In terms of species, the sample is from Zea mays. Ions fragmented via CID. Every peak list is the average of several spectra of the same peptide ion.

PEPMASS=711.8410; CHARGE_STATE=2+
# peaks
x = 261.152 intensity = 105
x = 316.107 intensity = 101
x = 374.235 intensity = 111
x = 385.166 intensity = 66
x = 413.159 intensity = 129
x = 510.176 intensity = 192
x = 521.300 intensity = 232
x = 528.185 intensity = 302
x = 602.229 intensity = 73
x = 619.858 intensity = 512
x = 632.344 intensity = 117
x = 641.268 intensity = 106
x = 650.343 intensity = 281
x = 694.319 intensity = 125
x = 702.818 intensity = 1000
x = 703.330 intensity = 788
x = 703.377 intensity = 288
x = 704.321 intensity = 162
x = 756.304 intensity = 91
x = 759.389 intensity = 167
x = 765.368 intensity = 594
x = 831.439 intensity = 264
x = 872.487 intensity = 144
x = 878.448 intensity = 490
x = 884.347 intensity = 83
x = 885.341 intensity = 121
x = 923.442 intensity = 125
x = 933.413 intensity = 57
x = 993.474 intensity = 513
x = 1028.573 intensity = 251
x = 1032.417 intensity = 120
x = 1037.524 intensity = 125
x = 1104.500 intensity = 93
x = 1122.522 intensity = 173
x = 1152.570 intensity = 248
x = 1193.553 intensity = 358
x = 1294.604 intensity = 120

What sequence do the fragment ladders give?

The 2+ precursor at m/z 711.8410 corresponds to a neutral mass of 1421.667 Da.

y ions, from the C-terminus, starting at water plus a proton (19.018):
y2 261.152: +242.134 = a gap that may be E + L/I, or K + N (this step gives no order)
y3 374.235: +113.083 = L/I
y4 521.300: +147.065 = F
y5 650.343: +129.043 = E
y6 765.368: +115.025 = D
y7 878.448: +113.080 = L/I
y8 993.474: +115.026 = D
y9 1122.522: +129.048 = E
y10 1193.553: +71.031 = A
y11 1294.604: +101.051 = T
From: last y ion; to: whole peptide (MH+); difference: 128.07 = Q

What the steps support is QTAEDLDEFL(242.134 Da); they leave the rest open. Read L as L or I.

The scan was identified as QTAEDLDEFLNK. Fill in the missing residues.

242.134 Da is NK, whose residues add up to 242.138.
Whole peptide: calculated 1421.667 Da, measured 1421.667.

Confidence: very high
Peak annotations: 261.152 [y2]; 316.107 [int AED]; 374.235 [y3]; 413.159 [b4-NH3]; 521.300 [y4]; 528.185 [b5-NH3]; 641.268 [b6-NH3]; 650.343 [y5]; 765.368 [y6]; 878.448 [y7]; 884.347 [b8-H2O]; 885.341 [b8-NH3]; 993.474 [y8]; 1104.500 [y9-H2O]; 1122.522 [y9]; 1193.553 [y10]; 1294.604 [y11]